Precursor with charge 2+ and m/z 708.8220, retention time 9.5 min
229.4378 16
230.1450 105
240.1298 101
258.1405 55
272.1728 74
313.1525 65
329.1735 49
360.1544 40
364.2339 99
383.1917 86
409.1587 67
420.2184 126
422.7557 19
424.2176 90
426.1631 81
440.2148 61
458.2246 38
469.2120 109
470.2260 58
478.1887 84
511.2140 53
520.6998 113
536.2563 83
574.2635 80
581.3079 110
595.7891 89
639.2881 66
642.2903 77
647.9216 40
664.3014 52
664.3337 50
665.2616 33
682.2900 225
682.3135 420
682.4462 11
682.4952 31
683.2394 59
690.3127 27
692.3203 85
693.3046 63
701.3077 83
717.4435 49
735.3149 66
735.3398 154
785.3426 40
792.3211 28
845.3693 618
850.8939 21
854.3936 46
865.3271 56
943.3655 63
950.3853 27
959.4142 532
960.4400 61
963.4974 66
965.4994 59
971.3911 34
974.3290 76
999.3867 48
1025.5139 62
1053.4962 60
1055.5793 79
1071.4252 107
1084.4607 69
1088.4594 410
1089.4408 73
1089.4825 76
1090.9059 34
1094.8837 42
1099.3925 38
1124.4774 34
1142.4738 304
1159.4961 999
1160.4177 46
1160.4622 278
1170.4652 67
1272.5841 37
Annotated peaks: y4+ (420.2184), y6+ +FD (682.3135), y7+ +Y (845.3693), y8+ +N (959.4142), y9+ +E (1088.4594), y10+ +A (1159.4961), y11+ +L (1272.5841), b2+ +(cam)-SL (258.1405), b4+ +AE (458.2246), b6+ +NY (735.3398), b9+ +FDS (1084.4607), y6-H2O+ (664.3014), y9-NH3+ (1071.4252), y10-NH3+ (1142.4738), b2-H2O+ (240.1298), b4-H2O+ (440.2148), internal YFD (426.1631), internal AENY (478.1887)
Potential peptides:
  (cam)-SLAENYFDSTGR, likely, 80%
Neutral mass: 1415.629 Da

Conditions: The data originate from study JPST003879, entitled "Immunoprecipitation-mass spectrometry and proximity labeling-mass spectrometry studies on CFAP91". Taxon: Mus musculus. Recorded for this sample: method: nanoLC-MS/MS, timsTOF Pro. Digestion of the proteins employed trypsin.